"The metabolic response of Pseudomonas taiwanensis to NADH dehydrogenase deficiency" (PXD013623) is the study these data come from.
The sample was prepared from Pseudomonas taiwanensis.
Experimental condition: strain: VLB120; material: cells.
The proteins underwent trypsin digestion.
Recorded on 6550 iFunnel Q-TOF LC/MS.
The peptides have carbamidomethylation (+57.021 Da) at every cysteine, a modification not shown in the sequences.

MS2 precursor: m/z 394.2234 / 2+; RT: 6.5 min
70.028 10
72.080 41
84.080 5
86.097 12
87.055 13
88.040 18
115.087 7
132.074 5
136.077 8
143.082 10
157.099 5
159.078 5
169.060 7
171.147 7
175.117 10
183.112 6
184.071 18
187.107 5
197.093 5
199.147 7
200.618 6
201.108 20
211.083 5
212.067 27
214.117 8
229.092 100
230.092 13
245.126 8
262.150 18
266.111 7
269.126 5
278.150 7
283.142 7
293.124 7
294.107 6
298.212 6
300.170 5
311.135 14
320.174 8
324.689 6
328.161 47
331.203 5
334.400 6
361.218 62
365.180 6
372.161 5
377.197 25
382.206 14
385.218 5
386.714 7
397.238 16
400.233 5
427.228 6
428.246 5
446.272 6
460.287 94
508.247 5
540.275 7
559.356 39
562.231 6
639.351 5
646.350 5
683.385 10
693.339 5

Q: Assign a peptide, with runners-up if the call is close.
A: NNVVVSR (99%)

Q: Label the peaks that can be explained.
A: 72.08 imm(V), 87.06 a1, 175.12 y1, 187.11 int VS, 211.08 b2-H2O, 212.07 b2-NH3, 214.12 int NV, 229.09 b2, 245.13 y2-NH3, 262.15 y2, 298.21 int VVV, 311.14 b3-NH3, 328.16 b3, 361.22 y3, 385.22 p-H2O^2, 427.23 b4, 460.29 y4, 559.36 y5

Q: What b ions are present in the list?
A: b2, b3 and b4.

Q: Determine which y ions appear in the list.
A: y1, y2, y3, y4 and y5.